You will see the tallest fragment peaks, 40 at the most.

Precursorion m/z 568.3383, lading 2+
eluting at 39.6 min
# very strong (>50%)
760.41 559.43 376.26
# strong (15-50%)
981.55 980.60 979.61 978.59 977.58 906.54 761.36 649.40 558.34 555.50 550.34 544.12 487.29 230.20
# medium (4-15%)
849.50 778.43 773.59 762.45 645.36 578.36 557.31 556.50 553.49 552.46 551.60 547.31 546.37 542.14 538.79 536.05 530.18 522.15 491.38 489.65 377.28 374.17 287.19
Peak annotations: y1 +K[TMT6plex] = 376.26, y2 +D = 491.38, y3 +S = 578.36, y4 +A = 649.40, y5 +L = 762.45, y6 +S = 849.50, b1 +[TMT6plex]-G = 287.19, b2 +S = 374.17, b3 +L = 487.29, b4 +A = 558.34, b5 +S = 645.36, b6 +D = 760.41, p-H2O^2 = 559.43, y1 iso1 = 377.28, b6 iso1 = 761.36
Suggested sequence: [TMT6plex]-GSLASDK[TMT6plex] 0.99
Formula: C43[13C]8H88N10[15N]2O16; Calculated monoisotopic mass: 1134.6650 Da; Share of listed intensity explained: 51%; Species: Mus musculus; Observed mass: 1134.662 Da; Order not fixed by the main ion series: none

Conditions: Organism of origin: Mus musculus. Digestion enzyme: trypsin. The spectra come from Orbitrap Fusion Lumos, and fragmentation was by CID. Expect fragment mass errors of up to 0.5 m/z.